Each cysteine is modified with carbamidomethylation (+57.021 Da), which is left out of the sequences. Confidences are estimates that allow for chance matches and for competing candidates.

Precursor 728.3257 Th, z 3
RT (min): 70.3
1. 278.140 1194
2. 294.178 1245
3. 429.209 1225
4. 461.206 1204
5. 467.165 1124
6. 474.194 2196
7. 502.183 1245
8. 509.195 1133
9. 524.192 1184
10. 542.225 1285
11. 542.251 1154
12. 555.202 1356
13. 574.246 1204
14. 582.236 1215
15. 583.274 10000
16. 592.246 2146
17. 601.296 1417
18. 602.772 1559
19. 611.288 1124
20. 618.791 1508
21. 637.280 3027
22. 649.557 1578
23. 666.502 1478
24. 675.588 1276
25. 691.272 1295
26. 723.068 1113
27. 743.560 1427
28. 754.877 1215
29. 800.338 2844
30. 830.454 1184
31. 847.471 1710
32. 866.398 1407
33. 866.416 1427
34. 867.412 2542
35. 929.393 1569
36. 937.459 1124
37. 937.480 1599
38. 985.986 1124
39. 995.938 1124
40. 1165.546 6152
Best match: YSESGIYFAPMADSLQEFK
ID confidence: probable, 90%
Formula: C100H143N21O32S
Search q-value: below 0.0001
Observed mass: 2181.955 Da
Order not shown by the fragments: Y1-S4, P10-M11, D13-E17, F18-K19
Peak labels: 583.274 y10++, 1165.546 y10, 637.280 b6, 800.338 b7, 929.393 b8-H2O, 618.791 y11++, 866.416 y7, 294.178 y2, 524.192 b5, 467.165 b4, 937.459 y8

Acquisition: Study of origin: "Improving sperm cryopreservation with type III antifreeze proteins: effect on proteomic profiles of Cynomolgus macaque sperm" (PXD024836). Proteolysis: trypsin. Data acquired on timsTOF Pro.